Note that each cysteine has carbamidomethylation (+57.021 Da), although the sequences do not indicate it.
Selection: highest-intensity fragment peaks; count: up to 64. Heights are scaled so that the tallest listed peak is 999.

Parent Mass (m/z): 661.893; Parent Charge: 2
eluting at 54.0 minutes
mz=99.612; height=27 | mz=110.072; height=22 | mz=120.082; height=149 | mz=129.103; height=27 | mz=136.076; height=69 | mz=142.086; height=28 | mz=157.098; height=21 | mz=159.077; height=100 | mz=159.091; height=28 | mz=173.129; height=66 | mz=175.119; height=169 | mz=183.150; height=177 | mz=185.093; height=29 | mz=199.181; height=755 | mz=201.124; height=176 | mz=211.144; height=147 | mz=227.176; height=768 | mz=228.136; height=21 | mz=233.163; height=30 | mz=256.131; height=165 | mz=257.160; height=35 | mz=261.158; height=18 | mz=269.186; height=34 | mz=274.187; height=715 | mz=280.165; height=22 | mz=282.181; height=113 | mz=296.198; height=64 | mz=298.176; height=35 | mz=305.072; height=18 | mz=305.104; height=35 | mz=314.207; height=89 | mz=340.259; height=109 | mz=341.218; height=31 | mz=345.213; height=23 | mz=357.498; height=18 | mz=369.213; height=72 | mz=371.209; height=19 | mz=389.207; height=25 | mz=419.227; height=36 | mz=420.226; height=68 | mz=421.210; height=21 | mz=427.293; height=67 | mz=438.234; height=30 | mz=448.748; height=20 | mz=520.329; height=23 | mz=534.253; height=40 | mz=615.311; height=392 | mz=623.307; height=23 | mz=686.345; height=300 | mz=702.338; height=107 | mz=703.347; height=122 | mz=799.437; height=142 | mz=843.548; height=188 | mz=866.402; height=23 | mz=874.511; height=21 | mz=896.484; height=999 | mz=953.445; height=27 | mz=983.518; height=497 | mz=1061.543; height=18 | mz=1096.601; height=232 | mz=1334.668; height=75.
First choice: LLLSPLAPEDVR
Estimated confidence: 90%
Other contenders: none
Calculated monoisotopic mass: 1321.7606 Da | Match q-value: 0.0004 | Protein: Fumarylacetoacetase-like C-terminal domain-containing protein (SMACR_08050, A0A8S8ZQC6) | Residues: 61-72 | Measured neutral mass: 1321.771 Da
Assigned peaks: 896.484 (y8), 227.176 (b2), 199.181 (a2), 274.187 (y2), 983.518 (y9), 615.311 (y5), 686.345 (y6), 1096.601 (y10), 183.150 (PL-CO internal), 201.124 (LS internal), 175.119 (y1), 211.144 (PL internal), 799.437 (y7), 282.181 (PLA internal), 340.259 (b3), 314.207 (LLS internal), 369.213 (SPLA internal), 427.293 (b4), 173.129 (LS-CO internal), 296.198 (LLS-H2O internal), 257.160 (y2-NH3), 298.176 (LSP internal), 185.093 (SP internal), 623.307 (PLAPED internal), 280.165 (LSP-H2O internal), 157.098 (SP-CO internal), 448.748 (y8²⁺)

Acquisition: The sample was sourced from Sordaria macrospora. Conditions of this sample: genotype: wild type; medium: SWG medium. Enzymatic digestion was performed using trypsin. Mass spectrometer: Q Exactive HF. Fragmentation method: HCD.